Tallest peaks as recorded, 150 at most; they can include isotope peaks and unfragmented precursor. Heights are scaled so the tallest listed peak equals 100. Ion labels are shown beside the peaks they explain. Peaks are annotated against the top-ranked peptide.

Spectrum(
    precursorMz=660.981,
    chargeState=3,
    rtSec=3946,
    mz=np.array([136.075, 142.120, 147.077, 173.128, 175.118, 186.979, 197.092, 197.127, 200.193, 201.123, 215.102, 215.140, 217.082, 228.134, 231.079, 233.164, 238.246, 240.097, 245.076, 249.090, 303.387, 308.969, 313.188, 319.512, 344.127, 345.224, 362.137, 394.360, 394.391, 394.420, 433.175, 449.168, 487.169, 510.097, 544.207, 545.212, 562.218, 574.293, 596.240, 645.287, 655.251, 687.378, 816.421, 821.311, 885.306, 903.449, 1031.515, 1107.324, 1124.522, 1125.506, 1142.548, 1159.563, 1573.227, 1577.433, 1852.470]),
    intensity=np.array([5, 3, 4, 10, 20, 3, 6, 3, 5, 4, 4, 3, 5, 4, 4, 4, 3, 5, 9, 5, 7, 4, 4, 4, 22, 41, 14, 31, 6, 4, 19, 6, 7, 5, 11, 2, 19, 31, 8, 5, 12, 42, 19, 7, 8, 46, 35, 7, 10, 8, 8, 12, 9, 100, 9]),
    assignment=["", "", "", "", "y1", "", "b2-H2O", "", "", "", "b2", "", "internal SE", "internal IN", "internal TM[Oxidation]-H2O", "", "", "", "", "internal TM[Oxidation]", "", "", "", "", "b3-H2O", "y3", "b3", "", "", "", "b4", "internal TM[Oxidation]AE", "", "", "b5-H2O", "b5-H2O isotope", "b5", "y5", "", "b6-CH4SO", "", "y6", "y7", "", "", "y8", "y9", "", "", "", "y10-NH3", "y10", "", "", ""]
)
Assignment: [Acetyl]-ATM[Oxidation]AEFIQQSEINDGIR - secure, 99%
Molecular formula: C83H133N23O31S; Calculated monoisotopic mass: 1979.9259 Da; Explained intensity: 55%; Bond coverage: 12 of 16; Order not fixed by the main ion series: A1-T2, F6-I7, N13-D14, G15-I16

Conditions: The sample was prepared from Schistosoma mansoni. Recorded for this sample: material: esophageal fragment of adult worm; time: adult, 45 days after mouse infection. Protease for the digest: trypsin. MS used: Q Exactive HF.